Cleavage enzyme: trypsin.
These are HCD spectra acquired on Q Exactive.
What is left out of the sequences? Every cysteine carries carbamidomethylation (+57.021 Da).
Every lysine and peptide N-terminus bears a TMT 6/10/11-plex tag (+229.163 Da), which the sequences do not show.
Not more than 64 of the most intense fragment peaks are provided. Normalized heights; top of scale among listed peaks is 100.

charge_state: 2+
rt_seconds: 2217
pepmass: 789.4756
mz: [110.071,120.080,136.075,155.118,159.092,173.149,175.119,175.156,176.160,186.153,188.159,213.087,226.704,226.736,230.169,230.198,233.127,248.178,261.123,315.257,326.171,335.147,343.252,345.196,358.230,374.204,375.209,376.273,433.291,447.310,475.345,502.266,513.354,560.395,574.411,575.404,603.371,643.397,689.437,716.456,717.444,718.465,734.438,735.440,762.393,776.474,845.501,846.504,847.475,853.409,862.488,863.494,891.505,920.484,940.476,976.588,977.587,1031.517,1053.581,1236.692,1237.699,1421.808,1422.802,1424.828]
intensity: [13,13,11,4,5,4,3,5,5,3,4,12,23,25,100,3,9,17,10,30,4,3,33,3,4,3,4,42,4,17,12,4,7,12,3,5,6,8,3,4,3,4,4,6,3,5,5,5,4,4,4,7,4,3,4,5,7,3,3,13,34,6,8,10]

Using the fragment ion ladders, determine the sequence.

For precursor m/z 789.4756 and charge 2+: neutral mass 1576.937 Da.

Start at 19.018 (water plus a proton) and follow the y series from the C-terminus:
y1 376.273: +357.255 = K(+229.16)
y2 475.345: +99.072 = V
y3 574.411: +99.066 = V
y4 734.438: +160.027 = C(+57.02)
y5 862.488: +128.050 = Q
Gap from the last y ion to MH+: 715.46 = a gap, perhaps E + K(+229.16), after taking off the terminal +229.16

With a proton (1.007) as the starting point, the b ladder from the N-terminus reads:
b1 343.252: +342.245 = L/I with the terminal +229.16
b3 603.371: +260.119 = a gap, perhaps L/I + M(+15.99), or P + Y
b4 716.456: +113.085 = L/I

That gives L[260.119]LQCVVK; these steps do not settle the rest. L stands for leucine or isoleucine, which have the same mass.

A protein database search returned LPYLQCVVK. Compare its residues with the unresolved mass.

260.119 = PY (calculated 260.116)
Total: 1576.942 Da calculated, 1576.937 Da from the precursor.

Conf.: 99%
What each peak is: 376.273 = y1, 475.345 = y2, 574.411 = y3, 734.438 = y4, 862.488 = y5, 343.252 = b1, 603.371 = b3, 716.456 = b4, 315.257 = a1, 374.204 = internal PYL, 502.266 = internal PYLQ, 136.075 = immonium Y, 230.169 = whole tag